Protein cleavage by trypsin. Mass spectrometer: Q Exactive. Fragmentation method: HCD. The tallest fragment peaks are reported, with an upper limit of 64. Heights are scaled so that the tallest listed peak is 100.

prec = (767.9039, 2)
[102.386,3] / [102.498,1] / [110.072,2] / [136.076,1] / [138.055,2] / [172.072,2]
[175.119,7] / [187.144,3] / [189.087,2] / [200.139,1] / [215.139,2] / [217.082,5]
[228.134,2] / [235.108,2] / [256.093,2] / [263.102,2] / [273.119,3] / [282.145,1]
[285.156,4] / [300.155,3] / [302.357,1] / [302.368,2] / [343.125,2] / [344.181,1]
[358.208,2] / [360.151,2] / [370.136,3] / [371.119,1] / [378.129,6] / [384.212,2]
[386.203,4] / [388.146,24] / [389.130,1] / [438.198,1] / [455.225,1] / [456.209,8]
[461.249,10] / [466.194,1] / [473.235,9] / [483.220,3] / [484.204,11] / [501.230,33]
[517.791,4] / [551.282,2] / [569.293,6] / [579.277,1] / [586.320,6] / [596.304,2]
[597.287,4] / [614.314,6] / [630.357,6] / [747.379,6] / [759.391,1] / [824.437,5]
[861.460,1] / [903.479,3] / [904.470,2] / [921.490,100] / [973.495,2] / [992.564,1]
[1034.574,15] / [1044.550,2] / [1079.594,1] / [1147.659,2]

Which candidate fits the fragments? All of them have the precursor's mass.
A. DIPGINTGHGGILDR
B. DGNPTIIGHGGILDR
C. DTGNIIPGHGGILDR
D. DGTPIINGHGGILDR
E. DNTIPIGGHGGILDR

Chosen: C (DTGNIIPGHGGILDR).

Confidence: secure
Fragment assignments: 921.49 (y9+), 501.23 (b5+), 388.15 (b4+), 1034.57 (y10+), 484.20 (b5-NH3+), 461.25 (y9++), 473.24 (a5+), 175.12 (y1+), 630.36 (y6+), 586.32 (a6+), 614.31 (b6+), 217.08 (b2+), 824.44 (y8+), 517.79 (y10++), 285.16 (internal GNI), 597.29 (b6-NH3+), 386.20 (y3-NH3+), 483.22 (b5-H2O+), 273.12 (y2-NH3+), 903.48 (y9-H2O+), 370.14 (b4-H2O+), 189.09 (a2+), 596.30 (b6-H2O+), 1147.66 (y11+), 228.13 (internal NI), 384.21 (y7++), 360.15 (a4+), 256.09 (b3-H2O+), 110.07 (H immonium), 172.07 (internal GN), 904.47 (y9-NH3+), 371.12 (b4-NH3+), 200.14 (internal NI-CO), 759.39 (prec-NH3++)